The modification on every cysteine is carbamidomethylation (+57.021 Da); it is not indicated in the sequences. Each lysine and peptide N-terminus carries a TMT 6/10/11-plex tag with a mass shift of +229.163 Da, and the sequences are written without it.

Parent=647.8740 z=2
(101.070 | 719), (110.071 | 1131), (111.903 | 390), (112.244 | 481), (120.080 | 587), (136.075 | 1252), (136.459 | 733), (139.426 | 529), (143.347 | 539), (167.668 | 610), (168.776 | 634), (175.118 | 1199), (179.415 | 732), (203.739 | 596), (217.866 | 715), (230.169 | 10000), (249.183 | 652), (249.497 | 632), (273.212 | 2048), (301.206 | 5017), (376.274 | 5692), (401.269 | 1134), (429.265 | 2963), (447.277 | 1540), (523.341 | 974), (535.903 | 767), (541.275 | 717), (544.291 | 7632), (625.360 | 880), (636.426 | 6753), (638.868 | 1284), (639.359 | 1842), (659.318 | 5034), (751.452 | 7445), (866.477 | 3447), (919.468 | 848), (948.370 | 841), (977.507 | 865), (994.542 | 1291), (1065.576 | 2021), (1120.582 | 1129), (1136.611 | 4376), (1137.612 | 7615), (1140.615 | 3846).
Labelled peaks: 376.27 is y1 +K, 523.34 is y2 +F, 636.43 is y3 +L, 751.45 is y4 +D, 866.48 is y5 +N(deam), 994.54 is y6 +Q, 301.21 is b1 +A, 429.27 is b2 +Q, 544.29 is b3 +N(deam), 659.32 is b4 +D, 919.47 is b6 +LF, 977.51 is y6-NH3, 273.21 is a1, 401.27 is a2, 638.87 is precursor-H2O++, 639.36 is precursor-NH3++, 101.07 is imm(Q), 120.08 is imm(F), 230.17 is whole tag
First choice: AQN(deam)DLFK
Certainty: firm
Formula: C53[13C]8H97N11[15N]2O17; Monoisotopic mass: 1293.7334 Da; Bond coverage: 6 of 6; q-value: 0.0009; Precursor neutral mass: 1293.733 Da

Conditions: The sample was sourced from Felis catus. Experimental condition: material: kidney cortex. The enzyme used for digestion was trypsin. Run on Orbitrap Fusion Lumos.